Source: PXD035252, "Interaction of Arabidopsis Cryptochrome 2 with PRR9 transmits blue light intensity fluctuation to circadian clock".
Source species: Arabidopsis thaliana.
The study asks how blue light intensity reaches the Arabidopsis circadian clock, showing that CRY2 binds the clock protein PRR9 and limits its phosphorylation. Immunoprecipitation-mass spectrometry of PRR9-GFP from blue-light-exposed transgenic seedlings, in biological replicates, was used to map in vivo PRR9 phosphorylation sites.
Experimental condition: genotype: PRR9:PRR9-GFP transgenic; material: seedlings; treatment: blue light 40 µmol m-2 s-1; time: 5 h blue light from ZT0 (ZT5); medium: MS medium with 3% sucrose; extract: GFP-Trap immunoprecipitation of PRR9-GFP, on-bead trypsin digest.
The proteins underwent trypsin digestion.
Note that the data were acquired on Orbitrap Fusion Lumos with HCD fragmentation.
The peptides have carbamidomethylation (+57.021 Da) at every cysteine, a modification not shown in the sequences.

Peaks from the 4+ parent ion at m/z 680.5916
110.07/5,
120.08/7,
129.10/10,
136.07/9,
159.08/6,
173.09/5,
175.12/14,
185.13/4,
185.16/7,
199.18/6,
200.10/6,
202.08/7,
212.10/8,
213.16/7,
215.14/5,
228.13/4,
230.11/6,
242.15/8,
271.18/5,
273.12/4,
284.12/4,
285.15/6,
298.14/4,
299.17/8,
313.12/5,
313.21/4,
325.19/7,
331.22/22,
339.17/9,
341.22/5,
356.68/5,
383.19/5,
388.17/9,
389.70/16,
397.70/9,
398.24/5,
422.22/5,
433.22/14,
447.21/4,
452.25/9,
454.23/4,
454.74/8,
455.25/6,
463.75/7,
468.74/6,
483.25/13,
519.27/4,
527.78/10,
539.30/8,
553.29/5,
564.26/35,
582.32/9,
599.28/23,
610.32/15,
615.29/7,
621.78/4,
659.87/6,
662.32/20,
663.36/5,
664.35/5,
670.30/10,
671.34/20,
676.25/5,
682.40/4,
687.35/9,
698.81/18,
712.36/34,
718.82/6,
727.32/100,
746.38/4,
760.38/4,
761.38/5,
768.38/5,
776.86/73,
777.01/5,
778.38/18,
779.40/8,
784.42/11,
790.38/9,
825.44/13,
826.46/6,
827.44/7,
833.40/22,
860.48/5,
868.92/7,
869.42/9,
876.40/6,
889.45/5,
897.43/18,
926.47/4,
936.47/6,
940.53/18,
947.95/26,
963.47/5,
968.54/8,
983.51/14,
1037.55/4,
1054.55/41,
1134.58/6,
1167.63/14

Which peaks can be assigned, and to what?
* 175.12 = y1
* 331.22 = y2
* 664.35 = y5
* 389.70 = y6^2
* 564.26 = y9^2
* 621.78 = y10^2
* 670.30 = y11^2
* 698.81 = y12^2
* 727.32 = y13^2
* 776.86 = y14^2
* 833.40 = y15^2
* 868.92 = y16^2
* 897.43 = y17^2
* 947.95 = y18^2
* 599.28 = b6
* 712.36 = b7
* 356.68 = b7^2
* 825.44 = b8
* 463.75 = b9^2
* 983.51 = b10
* 1054.55 = b11
* 527.78 = b11^2
* 1167.63 = b12
* 313.21 = y2-H2O
* 760.38 = y6-H2O
* 876.40 = y7-NH3
* 454.74 = b9-H2O^2
* 483.25 = b10-H2O^2
* 519.27 = b11-NH3^2
* 159.08 = internal TG
* 185.13 = internal AI
* 185.16 = internal IV-CO
* 212.10 = internal PN
* 213.16 = internal IV
* 215.14 = internal LT
* 228.13 = internal NL
* 230.11 = internal TGA
* 242.15 = internal GAI
* 284.12 = internal PDA
* 325.19 = internal PNL
* 341.22 = internal NLL
* 676.25 = internal PDAYDN
* 120.08 = immonium F
* 136.07 = immonium Y
* 869.42 = y16^2 iso1

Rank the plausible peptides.
1) KGSDPNLLTGAIVGGPDAYDNFADRR (99%)

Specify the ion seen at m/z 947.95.
The peak at m/z 947.95 is assigned to y18^2, which represents the last 18 residues (TGAIVGGPDAYDNFADRR), charge 2+.

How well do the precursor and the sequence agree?
Calc. m/z 680.5913, error +0.4 ppm.